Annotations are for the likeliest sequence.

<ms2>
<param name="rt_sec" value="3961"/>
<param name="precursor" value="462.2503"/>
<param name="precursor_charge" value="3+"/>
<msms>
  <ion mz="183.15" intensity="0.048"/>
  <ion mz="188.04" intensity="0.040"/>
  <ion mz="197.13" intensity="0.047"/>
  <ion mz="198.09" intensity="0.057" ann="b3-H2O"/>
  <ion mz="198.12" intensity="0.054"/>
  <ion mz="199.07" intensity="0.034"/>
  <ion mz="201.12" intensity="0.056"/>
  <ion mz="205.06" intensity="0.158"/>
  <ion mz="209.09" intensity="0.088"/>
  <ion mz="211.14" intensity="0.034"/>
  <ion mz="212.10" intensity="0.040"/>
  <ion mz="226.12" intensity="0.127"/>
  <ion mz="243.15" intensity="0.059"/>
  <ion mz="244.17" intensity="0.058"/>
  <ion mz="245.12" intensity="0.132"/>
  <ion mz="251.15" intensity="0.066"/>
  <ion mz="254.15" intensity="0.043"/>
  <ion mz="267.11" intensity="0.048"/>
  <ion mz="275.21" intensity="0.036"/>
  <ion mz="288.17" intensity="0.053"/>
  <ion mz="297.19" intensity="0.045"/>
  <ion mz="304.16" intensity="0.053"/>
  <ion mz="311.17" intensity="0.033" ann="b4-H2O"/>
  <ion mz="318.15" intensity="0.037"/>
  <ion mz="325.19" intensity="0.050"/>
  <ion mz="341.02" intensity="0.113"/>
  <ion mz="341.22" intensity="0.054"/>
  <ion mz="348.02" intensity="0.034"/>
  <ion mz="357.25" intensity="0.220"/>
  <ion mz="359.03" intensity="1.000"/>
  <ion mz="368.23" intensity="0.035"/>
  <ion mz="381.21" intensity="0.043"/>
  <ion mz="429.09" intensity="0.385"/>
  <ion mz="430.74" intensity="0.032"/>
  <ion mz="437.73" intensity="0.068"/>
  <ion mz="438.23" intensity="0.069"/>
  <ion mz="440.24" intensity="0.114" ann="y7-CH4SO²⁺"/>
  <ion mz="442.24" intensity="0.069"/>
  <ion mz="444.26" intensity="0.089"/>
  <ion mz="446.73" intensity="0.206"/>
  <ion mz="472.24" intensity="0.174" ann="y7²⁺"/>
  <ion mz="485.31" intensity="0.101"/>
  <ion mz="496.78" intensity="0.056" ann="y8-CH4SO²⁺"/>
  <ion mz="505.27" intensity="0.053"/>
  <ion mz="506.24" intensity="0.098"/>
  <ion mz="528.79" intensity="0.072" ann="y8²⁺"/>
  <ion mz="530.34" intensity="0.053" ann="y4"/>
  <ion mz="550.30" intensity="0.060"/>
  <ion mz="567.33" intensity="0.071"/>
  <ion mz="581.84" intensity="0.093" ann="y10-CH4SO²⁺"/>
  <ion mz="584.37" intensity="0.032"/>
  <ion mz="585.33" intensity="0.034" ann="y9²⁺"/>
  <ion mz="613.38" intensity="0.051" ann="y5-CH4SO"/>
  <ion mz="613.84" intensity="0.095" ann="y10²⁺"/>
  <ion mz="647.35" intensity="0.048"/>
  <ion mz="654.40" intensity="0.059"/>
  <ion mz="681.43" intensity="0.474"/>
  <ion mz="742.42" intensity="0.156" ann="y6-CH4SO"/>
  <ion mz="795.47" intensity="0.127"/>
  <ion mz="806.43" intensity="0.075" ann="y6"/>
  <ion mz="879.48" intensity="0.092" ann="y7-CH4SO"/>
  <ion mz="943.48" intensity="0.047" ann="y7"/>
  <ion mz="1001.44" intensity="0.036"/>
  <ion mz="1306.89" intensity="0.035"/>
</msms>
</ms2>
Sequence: GTGLLHEM[Oxidation]NLKR (fairly confident)
Mods: oxidation on M8; Molecular formula: C58H101N19O18S; Share of listed intensity explained: 19%; Backbone bonds with an ion: 6 of 11; Source protein: Small ribosomal subunit protein bS16 (rpsP, Q8KD88); Residues: 75-86; Organism: Chlorobaculum tepidum; Neutral mass: 1383.729 Da

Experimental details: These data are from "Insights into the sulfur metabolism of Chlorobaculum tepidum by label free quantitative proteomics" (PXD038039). Source species: Chlorobaculum tepidum TLS. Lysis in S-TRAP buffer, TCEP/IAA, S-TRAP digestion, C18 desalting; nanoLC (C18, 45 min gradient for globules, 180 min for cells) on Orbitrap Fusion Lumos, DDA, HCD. Experimental condition: material: whole cell lysate; time: 40 hours post incubation. Proteins were cut into peptides with trypsin. Spectra were acquired by HCD fragmentation.